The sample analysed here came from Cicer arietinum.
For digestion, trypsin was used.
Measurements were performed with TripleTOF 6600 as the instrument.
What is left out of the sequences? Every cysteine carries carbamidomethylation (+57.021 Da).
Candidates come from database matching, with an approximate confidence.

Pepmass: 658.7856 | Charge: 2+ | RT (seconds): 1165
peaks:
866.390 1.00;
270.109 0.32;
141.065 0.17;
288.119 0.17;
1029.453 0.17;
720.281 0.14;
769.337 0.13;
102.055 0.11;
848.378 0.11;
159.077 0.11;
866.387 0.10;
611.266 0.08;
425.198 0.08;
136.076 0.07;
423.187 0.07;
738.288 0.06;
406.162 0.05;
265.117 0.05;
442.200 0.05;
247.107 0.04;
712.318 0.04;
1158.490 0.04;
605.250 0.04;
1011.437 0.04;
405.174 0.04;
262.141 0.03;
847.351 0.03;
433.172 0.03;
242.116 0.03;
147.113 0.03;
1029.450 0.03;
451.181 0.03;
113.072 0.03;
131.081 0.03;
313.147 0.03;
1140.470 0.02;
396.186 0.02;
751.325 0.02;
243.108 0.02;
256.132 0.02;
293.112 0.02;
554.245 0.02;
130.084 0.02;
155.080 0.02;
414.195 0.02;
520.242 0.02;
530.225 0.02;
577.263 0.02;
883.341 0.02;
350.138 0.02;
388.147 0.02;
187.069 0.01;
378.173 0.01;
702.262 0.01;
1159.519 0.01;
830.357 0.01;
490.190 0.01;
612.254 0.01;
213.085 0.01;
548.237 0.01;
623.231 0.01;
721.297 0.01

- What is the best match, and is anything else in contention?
  GTEYPGTGEYDK
How sure: very strong, 99%
Competing matches: nothing close

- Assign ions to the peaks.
  102.055 Imm-E, 130.084 y1-NH3, 131.081 a2, 136.076 Imm-Y, 141.065 b2-H2O, 147.113 y1, 155.080 internal PG, 159.077 b2, 262.141 y2, 265.117 internal EY-CO, 270.109 b3-H2O, 288.119 b3, 293.112 internal EY, 423.187 a4, 425.198 y3, 433.172 b4-H2O, 451.181 b4, 520.242 a5, 530.225 b5-H2O, 548.237 b5, 554.245 y4, 577.263 a6, 605.250 b6, 611.266 y5, 712.318 y6, 751.325 y7-H2O, 769.337 y7, 848.378 y8-H2O, 866.390 y8, 1011.437 y9-H2O, 1029.453 y9, 1140.470 y10-H2O, 1158.490 y10

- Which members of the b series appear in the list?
  b2, b3, b4, b5 and b6.

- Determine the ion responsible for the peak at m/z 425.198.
  You are looking at y3 at m/z 425.198, which corresponds to the last 3 residues (YDK), charge 1+.

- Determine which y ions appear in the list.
  y1, y2, y3, y4, y5, y6, y7, y8, y9 and y10.

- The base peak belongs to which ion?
  The m/z 866.390 peak is y8, meaning the last 8 residues (PGTGEYDK), charge 1+.